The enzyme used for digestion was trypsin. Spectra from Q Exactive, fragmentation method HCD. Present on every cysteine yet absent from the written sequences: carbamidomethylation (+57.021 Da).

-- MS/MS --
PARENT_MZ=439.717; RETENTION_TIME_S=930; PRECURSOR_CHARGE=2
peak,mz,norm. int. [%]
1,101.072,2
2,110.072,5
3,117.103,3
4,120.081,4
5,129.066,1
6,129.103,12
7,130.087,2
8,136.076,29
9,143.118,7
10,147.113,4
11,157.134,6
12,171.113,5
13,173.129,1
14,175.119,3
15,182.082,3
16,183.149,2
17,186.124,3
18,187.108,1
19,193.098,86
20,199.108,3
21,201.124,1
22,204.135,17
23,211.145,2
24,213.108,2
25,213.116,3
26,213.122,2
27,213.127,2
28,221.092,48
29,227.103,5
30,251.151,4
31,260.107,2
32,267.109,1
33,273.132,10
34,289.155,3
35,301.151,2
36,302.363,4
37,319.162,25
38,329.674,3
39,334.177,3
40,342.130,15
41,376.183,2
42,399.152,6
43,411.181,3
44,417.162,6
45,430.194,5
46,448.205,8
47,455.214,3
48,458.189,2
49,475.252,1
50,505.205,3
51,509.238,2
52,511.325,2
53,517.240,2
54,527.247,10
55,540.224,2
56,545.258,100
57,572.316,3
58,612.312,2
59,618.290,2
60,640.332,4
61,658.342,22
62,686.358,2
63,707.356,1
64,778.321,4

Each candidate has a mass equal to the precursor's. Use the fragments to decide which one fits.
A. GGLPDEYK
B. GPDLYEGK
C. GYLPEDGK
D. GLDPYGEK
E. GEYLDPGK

The answer is C.

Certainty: 0.99
Matched peaks:
| m/z | ion |
|---|---|
| 545.258 | y5 |
| 193.098 | a2 |
| 221.092 | b2 |
| 136.076 | imm. Y |
| 319.162 | y3 |
| 658.342 | y6 |
| 204.135 | y2 |
| 342.130 | internal-PED |
| 129.103 | y1-18 |
| 273.132 | y5(2+) |
| 527.247 | y5-18 |
| 448.205 | y4 |
| 399.152 | internal-PEDG |
| 227.103 | internal-PE |
| 430.194 | y4-18 |
| 147.113 | y1 |
| 640.332 | y6-18 |
| 329.674 | y6(2+) |
| 199.108 | internal-PE-28 |
| 455.214 | internal-LPED |
| 186.124 | y2-18 |
| 334.177 | b3 |
| 130.087 | y1-17 |
| 183.149 | internal-LP-28 |
| 211.145 | internal-LP |
| 301.151 | y3-18 |
| 187.108 | y2-17 |